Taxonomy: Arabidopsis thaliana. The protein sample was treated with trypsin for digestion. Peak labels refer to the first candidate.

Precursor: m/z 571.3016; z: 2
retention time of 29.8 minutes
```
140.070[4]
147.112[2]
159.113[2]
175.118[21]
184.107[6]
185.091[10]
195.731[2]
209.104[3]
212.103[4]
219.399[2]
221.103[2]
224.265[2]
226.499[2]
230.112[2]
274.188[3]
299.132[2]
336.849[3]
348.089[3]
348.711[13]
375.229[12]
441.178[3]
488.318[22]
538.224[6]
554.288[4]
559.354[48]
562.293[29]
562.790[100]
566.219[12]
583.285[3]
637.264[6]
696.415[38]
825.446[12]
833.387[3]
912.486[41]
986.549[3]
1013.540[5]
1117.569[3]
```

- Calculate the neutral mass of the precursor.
  Using (m/z − 1.00728) × 2, the mass is 1140.589 Da.

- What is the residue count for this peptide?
  Its length is 10 residues.

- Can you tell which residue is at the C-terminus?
  Arginine, written R.

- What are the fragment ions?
  175.118 (y1 +R); 274.188 (y2 +V); 375.229 (y3 +T); 488.318 (y4 +L); 559.354 (y5 +A); 696.415 (y6 +H); 348.711 (y6^2); 825.446 (y7 +E); 912.486 (y8 +S); 1013.540 (y9 +T); 230.112 (b2 +QT); 212.103 (b2-H2O); 299.132 (b3-H2O); 566.219 (b5-NH3); 637.264 (b6-NH3); 562.293 (precursor-H2O^2); 562.790 (precursor-NH3^2); 209.104 (int. HA)

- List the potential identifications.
  QTSEHALTVR
Confidence: near certain, 99%
Alternatives: none found

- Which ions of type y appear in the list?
  y1, y2, y3, y4, y5, y6, y7, y8 and y9.